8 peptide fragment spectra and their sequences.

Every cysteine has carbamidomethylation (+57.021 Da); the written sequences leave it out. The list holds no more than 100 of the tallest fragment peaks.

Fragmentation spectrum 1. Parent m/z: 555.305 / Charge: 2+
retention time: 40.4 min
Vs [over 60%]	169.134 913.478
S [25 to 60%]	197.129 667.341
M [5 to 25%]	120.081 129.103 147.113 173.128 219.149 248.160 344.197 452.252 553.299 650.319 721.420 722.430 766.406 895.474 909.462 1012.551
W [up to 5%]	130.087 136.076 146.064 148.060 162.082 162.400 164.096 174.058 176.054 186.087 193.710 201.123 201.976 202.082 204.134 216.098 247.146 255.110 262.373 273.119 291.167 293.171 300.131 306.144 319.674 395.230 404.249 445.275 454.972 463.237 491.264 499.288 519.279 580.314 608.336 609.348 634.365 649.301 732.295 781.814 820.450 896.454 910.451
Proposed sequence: PVFVNTGFTK (confident, 99%)
Marked peaks:
- imm. F, 120.081
- y1-H2O, 129.103
- y1-NH3, 130.087
- y1, 147.113
- a2, 169.134
- b2, 197.129
- internal NT, 216.098
- internal VF-CO, 219.149
- internal VF, 247.146
- y2, 248.160
- internal NTG-H2O, 255.110
- internal NTG, 273.119
- internal TGF, 306.144
- b3, 344.197
- y3, 395.230
- y4, 452.252
- y5, 553.299
- y6-NH3, 650.319
- y6, 667.341
- y7, 766.406
- y8-H2O, 895.474
- y8-NH3, 896.454
- y8, 913.478
- y9, 1012.551

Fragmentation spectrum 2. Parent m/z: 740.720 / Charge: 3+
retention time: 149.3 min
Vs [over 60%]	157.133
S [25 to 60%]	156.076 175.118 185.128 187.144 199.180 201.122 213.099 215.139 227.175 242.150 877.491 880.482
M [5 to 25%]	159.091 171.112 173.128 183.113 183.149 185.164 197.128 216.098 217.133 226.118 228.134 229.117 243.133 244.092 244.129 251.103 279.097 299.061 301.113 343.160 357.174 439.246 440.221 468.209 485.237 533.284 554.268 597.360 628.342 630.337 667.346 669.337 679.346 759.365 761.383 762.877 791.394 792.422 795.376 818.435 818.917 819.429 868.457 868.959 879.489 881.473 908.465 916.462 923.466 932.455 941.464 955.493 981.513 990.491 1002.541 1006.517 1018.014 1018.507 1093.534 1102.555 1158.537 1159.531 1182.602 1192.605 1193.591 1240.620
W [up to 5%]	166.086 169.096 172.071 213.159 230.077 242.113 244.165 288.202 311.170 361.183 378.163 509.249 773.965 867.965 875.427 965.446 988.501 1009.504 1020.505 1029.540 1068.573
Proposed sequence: AIGNEVTVDKWEPLLNNLGH isolated at M+1 (fairly confident, 90%)
Marked peaks:
- y1, 156.076
- a2, 157.133
- imm. W, 159.091
- b2, 185.128
- y2, 213.099
- b3, 242.150
- internal GNE, 301.113
- internal NEV, 343.160
- y8^2, 439.246
- y4, 440.221
- b5-NH3, 468.209
- b5, 485.237
- y5, 554.268
- y6, 667.346
- y14^2, 818.435
- y15^2, 867.965
- y8, 877.491
- b16-H2O^2, 881.473
- y16-H2O^2, 923.466
- y9, 1006.517
- y18-NH3^2, 1009.504
- y18^2, 1018.014
- y18^2 13C, 1018.507
- y10, 1192.605

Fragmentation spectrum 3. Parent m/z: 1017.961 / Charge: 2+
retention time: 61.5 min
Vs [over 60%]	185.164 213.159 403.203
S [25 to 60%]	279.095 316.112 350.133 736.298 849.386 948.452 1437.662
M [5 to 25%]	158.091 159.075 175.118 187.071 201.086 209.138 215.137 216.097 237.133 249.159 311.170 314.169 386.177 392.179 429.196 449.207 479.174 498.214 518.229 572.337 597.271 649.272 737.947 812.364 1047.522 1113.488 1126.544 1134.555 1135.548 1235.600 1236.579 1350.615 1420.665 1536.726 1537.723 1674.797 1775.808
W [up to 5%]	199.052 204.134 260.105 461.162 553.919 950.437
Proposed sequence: MQTHVSDTSVVLSMDNNR isolated at M+1 (fairly confident, 85%); or MQ[+0.9840]THVSDTSVVLSMDNNR (doubtful, 5%)
Marked peaks (best match):
- y1-NH3, 158.091
- y1, 175.118
- internal VL-CO, 185.164
- internal HV-CO, 209.138
- internal VL, 213.159
- internal HV, 237.133
- b2, 260.105
- y3-NH3, 386.177
- y3, 403.203
- b4, 498.214
- y4, 518.229
- y5, 649.272
- y6, 736.298
- y7, 849.386
- y8, 948.452
- y9, 1047.522
- y10, 1134.555
- y11, 1235.600
- y12, 1350.615
- y13, 1437.662
- y14, 1536.726
- y14 13C, 1537.723

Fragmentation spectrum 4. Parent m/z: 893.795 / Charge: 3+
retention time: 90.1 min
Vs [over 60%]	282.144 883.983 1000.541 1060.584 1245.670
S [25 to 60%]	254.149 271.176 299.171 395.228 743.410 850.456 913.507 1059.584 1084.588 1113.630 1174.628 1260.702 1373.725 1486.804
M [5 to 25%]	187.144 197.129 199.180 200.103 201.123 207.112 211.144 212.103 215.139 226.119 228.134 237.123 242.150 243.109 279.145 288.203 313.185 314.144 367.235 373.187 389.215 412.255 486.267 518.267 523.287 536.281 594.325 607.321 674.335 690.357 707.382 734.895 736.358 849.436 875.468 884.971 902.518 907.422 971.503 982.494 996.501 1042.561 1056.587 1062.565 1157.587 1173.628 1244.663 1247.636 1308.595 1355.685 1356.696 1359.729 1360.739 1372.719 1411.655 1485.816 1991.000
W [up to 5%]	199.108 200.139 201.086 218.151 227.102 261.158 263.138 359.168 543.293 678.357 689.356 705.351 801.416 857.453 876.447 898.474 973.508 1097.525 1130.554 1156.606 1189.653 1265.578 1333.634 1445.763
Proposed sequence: GQHSWIEQQVLEANPILEAFGNAK (fairly confident, 90%)
Marked peaks:
- y2-H2O, 200.139
- y2-NH3, 201.123
- y2, 218.151
- internal GNA, 243.109
- y4, 389.215
- y5, 536.281
- y6, 607.321
- y13-H2O^2, 678.357
- y14-H2O^2, 734.895
- y7, 736.358
- y8, 849.436
- y16^2, 857.453
- y19^2, 1042.561
- y10, 1059.584
- y11-NH3, 1156.606
- y11, 1173.628
- y12, 1244.663
- y22^2, 1247.636
- y13-H2O, 1355.685
- y13-NH3, 1356.696
- y13, 1373.725
- y14, 1486.804

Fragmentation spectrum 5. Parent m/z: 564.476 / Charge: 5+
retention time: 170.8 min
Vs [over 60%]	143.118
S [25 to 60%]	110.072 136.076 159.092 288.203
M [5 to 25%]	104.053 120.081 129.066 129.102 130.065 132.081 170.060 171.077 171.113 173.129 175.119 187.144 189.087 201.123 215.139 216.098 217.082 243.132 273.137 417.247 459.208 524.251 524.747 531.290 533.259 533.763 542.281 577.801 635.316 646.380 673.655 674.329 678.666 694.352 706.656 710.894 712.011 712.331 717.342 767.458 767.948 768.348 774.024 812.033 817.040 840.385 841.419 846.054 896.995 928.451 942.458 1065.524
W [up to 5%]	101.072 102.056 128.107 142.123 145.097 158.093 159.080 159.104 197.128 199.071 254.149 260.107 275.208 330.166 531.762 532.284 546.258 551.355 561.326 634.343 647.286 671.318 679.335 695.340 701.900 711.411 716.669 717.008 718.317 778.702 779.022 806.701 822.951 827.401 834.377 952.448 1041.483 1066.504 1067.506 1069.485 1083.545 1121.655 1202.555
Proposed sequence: GIITNWDDMEKIWHHTFYNELR (confident, 99%)
Marked peaks:
- imm. E, 102.056
- imm. M, 104.053
- imm. H, 110.072
- imm. F, 120.081
- imm. Y, 136.076
- a2, 143.118
- y1-NH3, 158.093
- imm. W, 159.092
- b2, 171.113
- y1, 175.119
- internal IT-CO, 187.144
- internal IT-H2O, 197.128
- internal IT, 215.139
- internal TN, 216.098
- internal EL, 243.132
- y2, 288.203
- y3, 417.247
- y4, 531.290
- y14^3, 635.316
- y15^3, 673.655
- y5, 694.352
- y17^3, 774.024
- y18^3, 812.033
- y6, 841.419
- y7, 942.458
- y16^2, 1067.506

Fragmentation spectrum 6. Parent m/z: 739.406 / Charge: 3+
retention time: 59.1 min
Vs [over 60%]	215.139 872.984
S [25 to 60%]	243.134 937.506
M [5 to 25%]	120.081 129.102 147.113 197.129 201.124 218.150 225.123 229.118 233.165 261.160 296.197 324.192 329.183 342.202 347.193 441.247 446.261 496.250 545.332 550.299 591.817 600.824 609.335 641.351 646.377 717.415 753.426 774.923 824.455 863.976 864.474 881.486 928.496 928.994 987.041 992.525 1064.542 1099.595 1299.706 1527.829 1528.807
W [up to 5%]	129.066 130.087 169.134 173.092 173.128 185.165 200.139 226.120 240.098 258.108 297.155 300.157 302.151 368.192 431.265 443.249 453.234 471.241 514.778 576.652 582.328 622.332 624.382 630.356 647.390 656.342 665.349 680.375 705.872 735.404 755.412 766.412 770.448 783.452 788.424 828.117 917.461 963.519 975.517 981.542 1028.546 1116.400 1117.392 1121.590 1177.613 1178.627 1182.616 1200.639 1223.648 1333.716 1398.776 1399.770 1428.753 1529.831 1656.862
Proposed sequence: [+42.0106]-RSGELAVRALEQFATVVEAK (confident, 99%)
Marked peaks:
- imm. F, 120.081
- y1-H2O, 129.102
- y1-NH3, 130.087
- y1, 147.113
- y2-H2O, 200.139
- y2-NH3, 201.124
- y2, 218.150
- internal GEL, 300.157
- y3-H2O, 329.183
- y3, 347.193
- y4, 446.261
- y5, 545.332
- y11-NH3^2, 609.335
- y6, 646.377
- b6, 656.342
- y7, 717.415
- b7, 755.412
- y8, 864.474
- y17-NH3^2, 928.994
- y17^2, 937.506
- y9-NH3, 975.517
- y9, 992.525
- y10, 1121.590

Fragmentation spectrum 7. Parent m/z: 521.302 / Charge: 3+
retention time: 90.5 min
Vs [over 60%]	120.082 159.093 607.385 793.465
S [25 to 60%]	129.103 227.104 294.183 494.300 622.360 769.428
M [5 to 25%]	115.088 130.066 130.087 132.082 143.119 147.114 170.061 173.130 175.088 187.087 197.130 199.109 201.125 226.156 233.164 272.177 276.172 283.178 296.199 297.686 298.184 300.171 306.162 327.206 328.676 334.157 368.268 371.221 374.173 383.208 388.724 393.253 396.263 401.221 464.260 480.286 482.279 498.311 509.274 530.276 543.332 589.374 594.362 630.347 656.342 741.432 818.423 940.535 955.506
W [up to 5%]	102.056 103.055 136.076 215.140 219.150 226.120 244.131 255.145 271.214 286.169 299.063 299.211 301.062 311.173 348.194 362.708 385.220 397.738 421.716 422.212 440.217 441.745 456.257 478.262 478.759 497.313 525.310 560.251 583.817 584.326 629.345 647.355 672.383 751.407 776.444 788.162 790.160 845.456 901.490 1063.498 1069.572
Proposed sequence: PKGIPEFWLTVFK (confident, 99%)
Marked peaks:
- imm. E, 102.056
- imm. F, 120.082
- y1-H2O, 129.103
- y1-NH3, 130.087
- y1, 147.114
- imm. W, 159.093
- internal TV-CO, 173.130
- y3^2, 197.130
- internal PE-CO, 199.109
- internal TV, 201.125
- internal LT, 215.140
- b2, 226.156
- internal PE, 227.104
- internal WL-CO, 272.177
- y2-H2O, 276.172
- b3, 283.178
- y2, 294.183
- internal KGI, 299.211
- internal WL, 300.171
- internal FW-CO, 306.162
- internal FW, 334.157
- internal TVF, 348.194
- a4, 368.268
- internal PEF, 374.173
- internal WLT-H2O, 383.208
- b7^2, 385.220
- y6-NH3^2, 388.724
- y3, 393.253
- b4, 396.263
- internal WLT, 401.221
- b8^2, 478.262
- y4, 494.300
- internal PEFW, 560.251
- y9^2, 583.817
- y5-H2O, 589.374
- a6, 594.362
- y5, 607.385
- b6, 622.360
- a7, 741.432
- b7, 769.428
- y6-NH3, 776.444
- y6, 793.465
- y7, 940.535
- b8, 955.506
- y8, 1069.572

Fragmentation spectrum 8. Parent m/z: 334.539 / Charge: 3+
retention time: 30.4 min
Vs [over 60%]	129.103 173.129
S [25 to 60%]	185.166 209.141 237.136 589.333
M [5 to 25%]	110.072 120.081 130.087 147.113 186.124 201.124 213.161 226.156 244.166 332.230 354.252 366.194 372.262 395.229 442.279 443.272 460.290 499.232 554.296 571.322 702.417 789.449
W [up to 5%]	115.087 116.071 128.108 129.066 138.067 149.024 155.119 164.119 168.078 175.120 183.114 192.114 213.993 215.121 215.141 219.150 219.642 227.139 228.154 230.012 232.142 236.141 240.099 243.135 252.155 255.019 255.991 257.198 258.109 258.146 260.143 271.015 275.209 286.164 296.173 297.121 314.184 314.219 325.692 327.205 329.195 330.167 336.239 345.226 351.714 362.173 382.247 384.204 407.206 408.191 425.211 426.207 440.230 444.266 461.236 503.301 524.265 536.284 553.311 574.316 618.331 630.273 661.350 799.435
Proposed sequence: VISLEQGKK (confident, 99%)
Marked peaks:
- y1-H2O, 129.103
- y1-NH3, 130.087
- y1, 147.113
- a2, 185.166
- b2, 213.161
- y2-H2O, 257.198
- y2, 275.209
- y5-H2O^2, 286.164
- internal QGK, 314.184
- y3-H2O, 314.219
- internal SLE, 330.167
- y3, 332.230
- y6^2, 351.714
- y7^2, 395.229
- y4-H2O, 442.279
- y4, 460.290
- y5-H2O, 571.322
- y5, 589.333
- y6, 702.417
- y7, 789.449

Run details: The sample was prepared from Homo sapiens. For these spectra the fragmentation method was HCD.